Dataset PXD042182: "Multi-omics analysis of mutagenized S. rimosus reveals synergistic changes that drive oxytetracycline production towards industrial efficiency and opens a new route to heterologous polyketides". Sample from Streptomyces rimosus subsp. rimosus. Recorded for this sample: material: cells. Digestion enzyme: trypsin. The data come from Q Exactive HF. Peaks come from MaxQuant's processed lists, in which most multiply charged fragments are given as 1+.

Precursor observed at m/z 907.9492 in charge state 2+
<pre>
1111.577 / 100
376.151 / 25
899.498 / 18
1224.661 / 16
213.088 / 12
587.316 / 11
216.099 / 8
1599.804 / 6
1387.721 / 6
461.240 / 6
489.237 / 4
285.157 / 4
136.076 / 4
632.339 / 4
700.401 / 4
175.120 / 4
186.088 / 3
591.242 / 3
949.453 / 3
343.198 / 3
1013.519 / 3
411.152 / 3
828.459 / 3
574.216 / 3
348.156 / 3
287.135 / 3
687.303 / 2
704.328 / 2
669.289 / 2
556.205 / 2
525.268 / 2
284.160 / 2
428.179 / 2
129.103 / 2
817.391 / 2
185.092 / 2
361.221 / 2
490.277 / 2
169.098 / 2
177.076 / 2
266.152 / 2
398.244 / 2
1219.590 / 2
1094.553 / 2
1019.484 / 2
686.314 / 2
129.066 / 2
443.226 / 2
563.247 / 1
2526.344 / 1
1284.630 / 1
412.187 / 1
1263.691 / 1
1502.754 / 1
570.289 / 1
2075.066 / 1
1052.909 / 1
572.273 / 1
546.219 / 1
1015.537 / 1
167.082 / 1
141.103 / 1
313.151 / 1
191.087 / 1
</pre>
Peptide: TNPDYLPDAQLPESVR
Confidence in the match: 99%
Other possibilities: none close
Formula: C79H123N21O28; Mass error: -0.4 ppm; Explained intensity: 79%; Cleavages seen: 11 of 15; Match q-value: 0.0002; Taxon: Streptomyces rimosus; Order not fixed by the main ion series: T1-N2, P7-D8, P12-E13, S14-V15
Assigned peaks:
m/z 175.120: y1
m/z 361.221: y3
m/z 587.316: y5
m/z 700.401: y6
m/z 828.459: y7
m/z 899.498: y8
m/z 1111.577: y10
m/z 1224.661: y11
m/z 1387.721: y12
m/z 1502.754: y13
m/z 1599.804: y14
m/z 216.099: b2
m/z 313.151: b3
m/z 428.179: b4
m/z 591.242: b5
m/z 704.328: b6
m/z 570.289: y5-NH3
m/z 1094.553: y10-NH3
m/z 411.152: b4-NH3
m/z 574.216: b5-NH3
m/z 686.314: b6-H2O
m/z 687.303: b6-NH3
m/z 285.157: a3
m/z 563.247: a5
m/z 185.092: PD-CO internal
m/z 213.088: PD internal
m/z 376.151: PDY internal
m/z 412.187: PDAQ internal
m/z 489.237: PDYL internal
m/z 525.268: PDAQL internal
m/z 136.076: Y immonium